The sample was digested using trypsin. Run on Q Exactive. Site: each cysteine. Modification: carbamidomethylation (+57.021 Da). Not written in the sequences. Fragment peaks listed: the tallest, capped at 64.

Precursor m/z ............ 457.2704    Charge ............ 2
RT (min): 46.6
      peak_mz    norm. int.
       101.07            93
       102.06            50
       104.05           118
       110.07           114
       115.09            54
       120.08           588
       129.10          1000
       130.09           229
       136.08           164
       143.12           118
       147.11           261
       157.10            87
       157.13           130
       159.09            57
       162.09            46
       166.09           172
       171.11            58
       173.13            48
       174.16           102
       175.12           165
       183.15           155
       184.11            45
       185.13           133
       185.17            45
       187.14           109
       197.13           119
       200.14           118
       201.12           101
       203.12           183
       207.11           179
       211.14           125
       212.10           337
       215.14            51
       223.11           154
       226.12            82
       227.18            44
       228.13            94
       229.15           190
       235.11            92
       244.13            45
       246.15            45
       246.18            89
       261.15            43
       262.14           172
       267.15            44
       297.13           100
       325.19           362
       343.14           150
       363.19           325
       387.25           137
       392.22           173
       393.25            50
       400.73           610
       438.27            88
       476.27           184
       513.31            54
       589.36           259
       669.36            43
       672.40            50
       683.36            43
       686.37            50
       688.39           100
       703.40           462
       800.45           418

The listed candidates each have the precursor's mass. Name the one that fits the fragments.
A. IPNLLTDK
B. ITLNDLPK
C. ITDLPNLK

A

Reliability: 99%
Matched peaks: y1 147.11, y2 262.14, y3 363.19, y4 476.27, y5 589.36, y6 703.40, y7 800.45, y7 2+ 400.73, b2 211.14, b3 325.19, b4 438.27, y1-H2O 129.10, y1-NH3 130.09, y2-H2O 244.13, y6-NH3 686.37, y7-NH3 2+ 392.22, a2 183.15